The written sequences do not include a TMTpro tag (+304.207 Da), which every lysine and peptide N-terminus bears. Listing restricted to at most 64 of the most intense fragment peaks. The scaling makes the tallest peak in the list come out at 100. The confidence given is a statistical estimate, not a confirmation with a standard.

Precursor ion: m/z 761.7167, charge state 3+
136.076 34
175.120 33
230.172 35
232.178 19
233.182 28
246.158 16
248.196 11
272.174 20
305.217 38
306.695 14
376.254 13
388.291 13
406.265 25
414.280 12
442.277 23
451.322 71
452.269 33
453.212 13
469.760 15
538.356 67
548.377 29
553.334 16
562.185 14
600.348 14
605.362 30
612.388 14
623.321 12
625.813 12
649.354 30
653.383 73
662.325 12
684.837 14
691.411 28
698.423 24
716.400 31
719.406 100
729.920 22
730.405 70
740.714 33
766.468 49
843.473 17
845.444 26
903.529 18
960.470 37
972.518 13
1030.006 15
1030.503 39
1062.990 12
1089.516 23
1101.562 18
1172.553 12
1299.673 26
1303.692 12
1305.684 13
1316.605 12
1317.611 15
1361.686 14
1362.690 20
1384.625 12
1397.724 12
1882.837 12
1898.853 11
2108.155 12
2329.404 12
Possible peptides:
1. TFYEDEM(+15.99)GSHLDSK 99%
Modified residues: oxidation on M7
Chemical formula: C87[13C]14H153N19[15N]4O34S
Calculated monoisotopic mass: 2282.1022 Da
Precursor mass error: +11.4 ppm
Cleavages seen: 11 of 13
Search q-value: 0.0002
Protein match: A-kinase anchor protein 8-like (Akap8l, Q9R0L7)
Location: 399-412
Species: Mus musculus
Ions assigned:
136.076 34 Imm-Y
175.120 33 ?
230.172 35 ?
232.178 19 ?
233.182 28 ?
246.158 16 ?
248.196 11 ?
272.174 20 ?
305.217 38 intact tag
306.695 14 ?
376.254 13 ?
388.291 13 ?
406.265 25 b1
414.280 12 ?
442.277 23 ?
451.322 71 y1
452.269 33 y5^2
453.212 13 internal SHLD
469.760 15 ?
538.356 67 y2
548.377 29 ?
553.334 16 b2
562.185 14 ?
600.348 14 ?
605.362 30 ?
612.388 14 ?
623.321 12 ?
625.813 12 ?
649.354 30 ?
653.383 73 y3
662.325 12 ?
684.837 14 ?
691.411 28 ?
698.423 24 ?
716.400 31 b3
719.406 100 ?
729.920 22 ?
730.405 70 ?
740.714 33 ?
766.468 49 y4
843.473 17 ?
845.444 26 b4
903.529 18 y5
960.470 37 b5
972.518 13 ?
1030.006 15 ?
1030.503 39 ?
1062.990 12 ?
1089.516 23 b6
1101.562 18 ?
1172.553 12 b7-64
1299.673 26 ?
1303.692 12 ?
1305.684 13 ?
1316.605 12 b9-64
1317.611 15 b9-64 M+1
1361.686 14 ?
1362.690 20 ?
1384.625 12 ?
1397.724 12 ?
1882.837 12 ?
1898.853 11 ?
2108.155 12 ?
2329.404 12 ?

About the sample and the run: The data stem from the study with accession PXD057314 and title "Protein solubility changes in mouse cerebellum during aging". Sample origin: Mus musculus. Sample conditions: run type: fraction series; material: cerebellum; fraction: 54. The peptides result from digestion with trypsin. These are HCD spectra acquired on Orbitrap Exploris 480.